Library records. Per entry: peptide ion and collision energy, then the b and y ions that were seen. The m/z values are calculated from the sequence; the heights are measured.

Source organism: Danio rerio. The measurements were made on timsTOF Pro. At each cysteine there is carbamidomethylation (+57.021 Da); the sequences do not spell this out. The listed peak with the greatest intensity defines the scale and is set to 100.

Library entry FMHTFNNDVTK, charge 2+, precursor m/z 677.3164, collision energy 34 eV
248.160 31 y2
347.229 40 y3
416.175 100 b3
462.256 35 y4
517.223 53 b4
576.299 14 y5
664.291 30 b5
690.342 36 y6
778.334 7 b6
837.410 36 y7
892.377 16 b7
938.458 46 y8
1007.404 7 b8
1075.517 8 y9
1106.472 18 b9

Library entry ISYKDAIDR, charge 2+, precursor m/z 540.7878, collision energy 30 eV
290.146 15 y2
403.230 30 y3
474.267 77 y4
492.282 37 b4
589.294 100 y5
607.309 19 b5
678.346 11 b6
717.389 61 y6
791.430 24 b7
880.452 28 y7
906.457 25 b8
967.484 5 y8

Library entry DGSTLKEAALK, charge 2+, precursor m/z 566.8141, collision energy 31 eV
260.088 39 b3
260.197 11 y2
331.234 30 y3
361.135 28 b4
402.271 94 y4
474.219 23 b5
531.314 46 y5
602.314 27 b6
659.409 100 y6
731.357 53 b7
772.493 42 y7
802.394 13 b8
873.431 30 b9
873.540 16 y8
960.572 31 y9
986.515 7 b10
1017.594 15 y10

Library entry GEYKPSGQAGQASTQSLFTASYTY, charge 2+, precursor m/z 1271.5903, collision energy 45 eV
283.129 84 y2
350.135 39 b3
446.192 45 y3
478.230 78 b4
533.224 98 y4
604.261 49 y5
662.314 55 b6
705.309 82 y6
719.336 76 b7
847.394 96 b8
852.377 71 y7
918.432 43 b9
965.461 47 y8
1052.494 51 y9
1174.549 35 b12
1281.600 24 y11
1368.632 43 y12
1690.803 100 b17